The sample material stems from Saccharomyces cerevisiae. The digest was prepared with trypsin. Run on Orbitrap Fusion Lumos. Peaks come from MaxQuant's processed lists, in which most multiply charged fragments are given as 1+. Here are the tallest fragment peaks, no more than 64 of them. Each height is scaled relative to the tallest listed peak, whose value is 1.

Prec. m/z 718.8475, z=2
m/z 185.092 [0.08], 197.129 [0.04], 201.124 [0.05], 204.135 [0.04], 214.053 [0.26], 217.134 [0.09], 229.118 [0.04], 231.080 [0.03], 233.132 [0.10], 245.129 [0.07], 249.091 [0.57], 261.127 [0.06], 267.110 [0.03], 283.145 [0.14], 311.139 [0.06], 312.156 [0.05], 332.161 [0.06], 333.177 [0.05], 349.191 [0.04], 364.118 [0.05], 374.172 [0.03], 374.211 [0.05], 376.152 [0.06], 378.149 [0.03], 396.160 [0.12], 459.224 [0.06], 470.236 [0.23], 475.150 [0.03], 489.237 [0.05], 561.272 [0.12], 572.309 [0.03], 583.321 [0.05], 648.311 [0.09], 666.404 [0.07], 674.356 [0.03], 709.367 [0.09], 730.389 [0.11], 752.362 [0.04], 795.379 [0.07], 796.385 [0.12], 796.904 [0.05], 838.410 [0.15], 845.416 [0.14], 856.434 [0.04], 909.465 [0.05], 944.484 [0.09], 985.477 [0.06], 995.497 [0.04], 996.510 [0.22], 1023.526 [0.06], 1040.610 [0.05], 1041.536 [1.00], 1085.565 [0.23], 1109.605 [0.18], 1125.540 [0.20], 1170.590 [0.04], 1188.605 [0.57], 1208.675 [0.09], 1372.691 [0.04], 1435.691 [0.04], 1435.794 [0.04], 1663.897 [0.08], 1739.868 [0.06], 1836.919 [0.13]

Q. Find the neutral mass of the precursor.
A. Neutral mass: 1435.680 Da; formula: (m/z − 1.00728) × 2.

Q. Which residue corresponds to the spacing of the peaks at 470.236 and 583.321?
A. Peak-to-peak difference 113.085; matches leucine or isoleucine (L/I), residue mass 113.084.

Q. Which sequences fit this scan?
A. TM[+15.9949]FPVDFIHEGK
Probability correct: 99%

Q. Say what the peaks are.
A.
m/z 204.135: y2
m/z 333.177: y3
m/z 470.236: y4
m/z 583.321: y5
m/z 730.389: y6
m/z 845.416: y7
m/z 944.484: y8
m/z 1041.536: y9
m/z 1188.605: y10
m/z 249.091: b2
m/z 396.160: b3
m/z 1023.526: y9-H2O
m/z 1170.590: y10-H2O
m/z 185.092: b2-CH4SO
m/z 231.080: b2-H2O
m/z 332.161: b3-CH4SO
m/z 378.149: b3-H2O
m/z 197.129: internal-PV
m/z 217.134: internal-FP-CO
m/z 245.129: internal-FP
m/z 267.110: internal-HE
m/z 312.156: internal-PVD
m/z 459.224: internal-FPVD
m/z 572.309: internal-PVDFI
m/z 709.367: internal-PVDFIH